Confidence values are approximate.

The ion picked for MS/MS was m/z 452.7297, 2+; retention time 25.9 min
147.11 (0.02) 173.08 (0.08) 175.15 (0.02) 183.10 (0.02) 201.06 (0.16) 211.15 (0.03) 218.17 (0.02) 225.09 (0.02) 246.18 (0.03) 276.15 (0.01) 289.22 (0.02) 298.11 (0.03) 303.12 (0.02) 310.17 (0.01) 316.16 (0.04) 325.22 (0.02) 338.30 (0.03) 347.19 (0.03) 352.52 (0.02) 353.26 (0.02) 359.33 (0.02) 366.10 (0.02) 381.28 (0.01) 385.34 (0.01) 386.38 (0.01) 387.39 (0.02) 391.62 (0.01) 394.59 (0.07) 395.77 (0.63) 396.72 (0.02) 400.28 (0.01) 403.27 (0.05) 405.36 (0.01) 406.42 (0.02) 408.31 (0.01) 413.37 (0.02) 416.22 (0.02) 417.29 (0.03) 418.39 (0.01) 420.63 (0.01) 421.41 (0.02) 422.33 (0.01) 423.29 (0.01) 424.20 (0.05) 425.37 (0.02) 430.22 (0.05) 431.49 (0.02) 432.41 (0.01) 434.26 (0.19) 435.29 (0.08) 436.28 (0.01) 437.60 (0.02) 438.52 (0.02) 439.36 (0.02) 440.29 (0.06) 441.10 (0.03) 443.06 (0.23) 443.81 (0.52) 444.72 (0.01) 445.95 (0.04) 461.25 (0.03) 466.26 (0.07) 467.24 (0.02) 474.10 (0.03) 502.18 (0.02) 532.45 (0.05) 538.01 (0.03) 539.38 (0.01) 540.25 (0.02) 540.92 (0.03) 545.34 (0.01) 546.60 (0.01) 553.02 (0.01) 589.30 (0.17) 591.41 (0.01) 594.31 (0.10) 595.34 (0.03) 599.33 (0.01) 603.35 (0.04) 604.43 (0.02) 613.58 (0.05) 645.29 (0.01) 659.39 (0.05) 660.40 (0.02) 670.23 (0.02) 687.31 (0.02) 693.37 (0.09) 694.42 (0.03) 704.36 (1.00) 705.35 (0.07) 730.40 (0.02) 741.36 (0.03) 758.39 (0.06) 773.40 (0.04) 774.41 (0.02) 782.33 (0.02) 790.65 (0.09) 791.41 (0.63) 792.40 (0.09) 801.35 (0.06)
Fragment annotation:
  403.27 y4
  589.30 y5
  704.36 y6
  791.41 y7
  201.06 b2
  316.16 b3
  758.39 b7
  773.40 y7-H2O
  298.11 b3-H2O
  670.23 b6-NH3
  741.36 b7-NH3
  173.08 a2
  659.39 a6
  443.81 p-H2O++
  705.35 y6 isotope
  792.40 y7 isotope
Proposed peptide: ISDWNAAK [secure, 99%]
Modified residues: none | Elemental formula: C40H61N11O13 | Theoretical neutral mass: 903.4450 Da | Explained intensity: 49% | Bonds covered: 5 of 7 | Protein match: alpha-L-fucosidase (SAMN02745229_02851, A0A1M5ZZM6) | Residues: 134-141 | Observed mass: 903.445 Da | Residues the ladder does not order: N5-A7

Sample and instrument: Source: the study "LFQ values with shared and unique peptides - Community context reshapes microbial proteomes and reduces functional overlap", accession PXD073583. Recorded for this sample: medium: YCFA medium. The sample was digested using trypsin. Fragmentation method: CID. Expect fragment mass errors of up to 0.5 m/z.